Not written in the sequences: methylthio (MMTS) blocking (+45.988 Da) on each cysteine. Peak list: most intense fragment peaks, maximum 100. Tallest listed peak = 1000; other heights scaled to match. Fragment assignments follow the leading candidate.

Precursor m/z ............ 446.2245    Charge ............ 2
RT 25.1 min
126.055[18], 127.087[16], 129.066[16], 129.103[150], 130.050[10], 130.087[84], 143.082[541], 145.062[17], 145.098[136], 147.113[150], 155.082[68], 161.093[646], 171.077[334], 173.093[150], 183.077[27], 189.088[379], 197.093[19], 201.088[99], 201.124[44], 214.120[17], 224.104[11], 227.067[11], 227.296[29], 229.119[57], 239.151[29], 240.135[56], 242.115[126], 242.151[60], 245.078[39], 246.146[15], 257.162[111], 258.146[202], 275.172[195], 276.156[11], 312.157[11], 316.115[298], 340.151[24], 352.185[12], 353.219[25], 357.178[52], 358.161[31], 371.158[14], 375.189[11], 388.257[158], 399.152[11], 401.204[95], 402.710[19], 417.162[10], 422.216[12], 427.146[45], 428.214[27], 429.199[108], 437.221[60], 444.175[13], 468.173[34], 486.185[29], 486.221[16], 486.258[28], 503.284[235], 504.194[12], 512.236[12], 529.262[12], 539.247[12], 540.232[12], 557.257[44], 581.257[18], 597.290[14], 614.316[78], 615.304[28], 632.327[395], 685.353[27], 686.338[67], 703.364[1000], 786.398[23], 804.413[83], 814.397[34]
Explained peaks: 147.113: y(1), 275.172: y(2), 388.257: y(3), 503.284: y(4), 632.327: y(5), 703.364: y(6), 352.185: y(6)++, 804.413: y(7), 402.710: y(7)++, 189.088: b(2), 504.194: b(5), 129.103: y(1)-H2O, 130.087: y(1)-NH3, 257.162: y(2)-H2O, 258.146: y(2)-NH3, 486.258: y(4)-NH3, 614.316: y(5)-H2O, 615.304: y(5)-NH3, 685.353: y(6)-H2O, 686.338: y(6)-NH3, 786.398: y(7)-H2O, 171.077: b(2)-H2O, 242.115: b(3)-H2O, 371.158: b(4)-H2O, 486.185: b(5)-H2O, 161.093: a(2), 437.221: parent-H2O++, 145.098: internal TA-CO, 155.082: internal TA-H2O, 173.093: internal TA, 183.077: internal AE-H2O, 201.088: internal AE, 201.124: internal DL-CO, 227.067: internal ED-H2O, 229.119: internal DL, 242.151: internal LQ, 245.078: internal ED, 316.115: internal AED, 340.151: internal EDL-H2O, 357.178: internal DLQ, 358.161: internal EDL, 417.162: internal TAED, 429.199: internal AEDL, 486.221: internal EDLQ
Best candidate: STAEDLQK
Estimated confidence: 0.99
Also possible: n/a
PTMs: none | Elemental formula: C36H62N10O16 | Error: -0.1 ppm | Explained intensity: 83% | Bonds covered: 7 of 7 | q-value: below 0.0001 | Stretches of unproven order: none

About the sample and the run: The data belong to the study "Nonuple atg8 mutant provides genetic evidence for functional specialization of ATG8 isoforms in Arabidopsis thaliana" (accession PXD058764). The specimen is from Arabidopsis thaliana. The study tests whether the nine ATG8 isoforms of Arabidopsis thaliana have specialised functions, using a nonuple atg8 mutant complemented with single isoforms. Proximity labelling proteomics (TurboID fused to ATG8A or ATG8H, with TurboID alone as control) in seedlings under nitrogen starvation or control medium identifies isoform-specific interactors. Sample details: strain: Col-0; material: seedlings, 7-day-old; extract: streptavidin pull-down of biotinylated proteins, on-bead trypsin digest. Digestion protease: trypsin. The instrument was Orbitrap Exploris 480, and the fragmentation method was HCD.